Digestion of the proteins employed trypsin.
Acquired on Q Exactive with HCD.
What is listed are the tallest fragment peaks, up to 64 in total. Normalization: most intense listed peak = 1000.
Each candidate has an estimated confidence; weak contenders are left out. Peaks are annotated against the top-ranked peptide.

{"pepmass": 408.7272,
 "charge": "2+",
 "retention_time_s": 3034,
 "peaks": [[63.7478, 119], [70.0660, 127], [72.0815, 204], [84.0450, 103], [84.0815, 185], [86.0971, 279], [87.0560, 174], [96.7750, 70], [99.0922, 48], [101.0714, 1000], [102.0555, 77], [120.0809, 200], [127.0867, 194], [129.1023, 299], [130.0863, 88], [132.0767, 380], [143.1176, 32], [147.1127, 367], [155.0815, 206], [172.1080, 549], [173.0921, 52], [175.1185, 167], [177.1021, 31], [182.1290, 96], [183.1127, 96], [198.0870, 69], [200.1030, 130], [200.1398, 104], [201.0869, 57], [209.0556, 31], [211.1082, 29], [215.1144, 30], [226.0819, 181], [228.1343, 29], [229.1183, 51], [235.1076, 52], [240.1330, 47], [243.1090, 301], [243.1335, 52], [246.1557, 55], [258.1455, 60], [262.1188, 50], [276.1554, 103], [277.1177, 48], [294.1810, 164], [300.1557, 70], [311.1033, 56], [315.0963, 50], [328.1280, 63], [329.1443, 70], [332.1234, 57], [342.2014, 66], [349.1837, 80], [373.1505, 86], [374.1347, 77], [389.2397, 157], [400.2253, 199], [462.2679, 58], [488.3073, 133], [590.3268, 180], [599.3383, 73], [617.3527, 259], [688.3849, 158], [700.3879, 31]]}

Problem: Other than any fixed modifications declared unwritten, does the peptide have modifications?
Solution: Yes. On the peptide: carbamidomethylation on the N-terminus.

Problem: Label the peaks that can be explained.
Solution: a1 (101.0714); a2 (172.1080); y1 (147.1127); y1-18 (129.1023); imm(L/I) (86.0971); y5 (617.3527); imm(V) (72.0815); imm(K-17) (84.0815); y6 (688.3849); y3 (389.2397); y4 (488.3073); b2 (200.1030); imm(E-18) (84.0450); y2 (276.1554); y1-17 (130.0863); imm(E) (102.0555); y5-18 (599.3383); b3 (329.1443); int AEV (300.1557); int EVL (342.2014); y2-18 (258.1455); int AE (201.0869); int AE-28 (173.0921); int LE (243.1335); int EV (229.1183); int EV-18 (211.1082)

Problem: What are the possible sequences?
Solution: (cam)-AAEVLEK
Confidence in the match: 85%

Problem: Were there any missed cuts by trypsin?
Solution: Zero missed sites.